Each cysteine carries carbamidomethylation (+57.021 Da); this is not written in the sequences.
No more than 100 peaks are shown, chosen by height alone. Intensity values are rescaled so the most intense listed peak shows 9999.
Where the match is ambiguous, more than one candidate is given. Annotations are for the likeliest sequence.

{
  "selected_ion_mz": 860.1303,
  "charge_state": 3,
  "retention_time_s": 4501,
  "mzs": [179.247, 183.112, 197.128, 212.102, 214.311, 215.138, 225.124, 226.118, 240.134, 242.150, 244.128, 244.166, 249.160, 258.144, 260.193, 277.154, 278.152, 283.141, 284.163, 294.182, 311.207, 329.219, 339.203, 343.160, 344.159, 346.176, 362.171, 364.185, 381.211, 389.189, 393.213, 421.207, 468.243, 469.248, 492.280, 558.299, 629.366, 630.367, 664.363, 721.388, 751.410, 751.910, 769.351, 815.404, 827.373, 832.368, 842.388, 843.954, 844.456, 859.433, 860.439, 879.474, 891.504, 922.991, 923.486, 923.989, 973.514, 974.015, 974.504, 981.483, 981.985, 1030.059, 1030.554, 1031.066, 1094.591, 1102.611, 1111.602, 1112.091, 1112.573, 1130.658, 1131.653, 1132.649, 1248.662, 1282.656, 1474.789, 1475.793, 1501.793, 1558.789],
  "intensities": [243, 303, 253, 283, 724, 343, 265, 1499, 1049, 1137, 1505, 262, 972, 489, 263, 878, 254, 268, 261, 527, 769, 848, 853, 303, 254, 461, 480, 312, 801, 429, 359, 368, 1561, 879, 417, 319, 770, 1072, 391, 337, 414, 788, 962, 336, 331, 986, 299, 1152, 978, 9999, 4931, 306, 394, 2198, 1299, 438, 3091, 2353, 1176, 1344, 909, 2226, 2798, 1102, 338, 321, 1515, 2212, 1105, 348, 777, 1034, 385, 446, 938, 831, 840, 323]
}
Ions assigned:
mz,ion
294.18,y(2)+ +FK
381.21,y(3)+ +S
468.24,y(4)+ +S
284.16,y(5)++ +V
664.36,y(6)+ +P
721.39,y(7)+ +G
1248.66,y(12)+
1501.79,y(14)+ +PR
751.41,y(14)++
843.95,y(16)++ +GQ
879.47,y(17)++ +A
922.99,y(18)++ +S
973.51,y(19)++ +T
1030.06,y(20)++ +L
1111.60,y(21)++ +Y
244.13,b(3)+ +VGS
277.15,y(2)-NH3+
364.19,y(3)-NH3+
226.12,b(3)-H2O+
339.20,b(4)-H2O+
197.13,internal PV
215.14,internal LT
240.13,internal GSL-H2O
258.14,internal GSL
283.14,internal GQP
344.16,internal SAGQ
389.19,internal SMLG
421.21,internal GSLY
469.25,y(4)+ isotope
844.46,y(16)++ isotope
923.49,y(18)++ isotope
923.99,y(18)++ 2nd isotope
974.02,y(19)++ isotope
1030.55,y(20)++ isotope
Proposed peptide: VGSLYLTSAGQPRPVSMLGPVSSFK
Confidence in the match: very high
Lower-ranked matches: none found
Calculated monoisotopic mass: 2577.3625 Da
Precursor mass error: +2.5 ppm
Protein match: Calx-beta domain-containing protein (DPMN_033043, A0A9D4M330)
Location: 1060-1084
Species: Dreissena polymorpha

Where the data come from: Sample from Dreissena polymorpha. The protein sample was treated with trypsin for digestion. Run on Q Exactive HF.